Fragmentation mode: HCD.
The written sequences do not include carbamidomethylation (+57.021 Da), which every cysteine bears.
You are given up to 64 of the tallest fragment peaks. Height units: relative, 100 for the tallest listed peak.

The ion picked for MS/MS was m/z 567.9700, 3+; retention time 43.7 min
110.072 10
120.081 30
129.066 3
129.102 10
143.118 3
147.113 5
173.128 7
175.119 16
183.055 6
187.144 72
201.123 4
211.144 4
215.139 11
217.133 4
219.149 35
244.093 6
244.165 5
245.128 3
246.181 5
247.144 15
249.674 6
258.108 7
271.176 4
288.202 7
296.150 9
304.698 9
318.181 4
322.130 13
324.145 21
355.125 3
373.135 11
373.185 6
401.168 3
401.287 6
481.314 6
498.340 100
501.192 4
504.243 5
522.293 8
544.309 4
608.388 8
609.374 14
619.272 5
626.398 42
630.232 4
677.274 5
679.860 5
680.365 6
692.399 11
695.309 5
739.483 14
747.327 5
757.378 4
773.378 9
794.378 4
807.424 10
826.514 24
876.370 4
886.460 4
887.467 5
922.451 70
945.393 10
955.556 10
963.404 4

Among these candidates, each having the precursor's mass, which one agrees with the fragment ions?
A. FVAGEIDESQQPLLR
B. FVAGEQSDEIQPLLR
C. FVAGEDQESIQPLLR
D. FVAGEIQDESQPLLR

Candidate C, FVAGEDQESIQPLLR. The counts of b and y ions that match are 9 for A, 11 for B, 16 for C and 9 for D.

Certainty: 90%
Assignments: [(120.081, "Imm-F"), (129.066, "internal-AG"), (173.128, "internal-SI-28"), (175.119, "y1"), (201.123, "internal-SI"), (211.144, "internal-PL"), (219.149, "a2"), (244.093, "internal-DQ"), (247.144, "b2"), (249.674, "y4^2"), (258.108, "internal-QE"), (271.176, "y2-17"), (288.202, "y2"), (318.181, "b3"), (355.125, "internal-EDQ-18"), (373.135, "internal-EDQ"), (401.287, "y3"), (481.314, "y4-17"), (498.340, "y4"), (504.243, "b5"), (609.374, "y5-17"), (619.272, "b6"), (626.398, "y5"), (739.483, "y6"), (747.327, "b7"), (826.514, "y7"), (876.370, "b8"), (945.393, "b9-18"), (955.556, "y8"), (963.404, "b9")]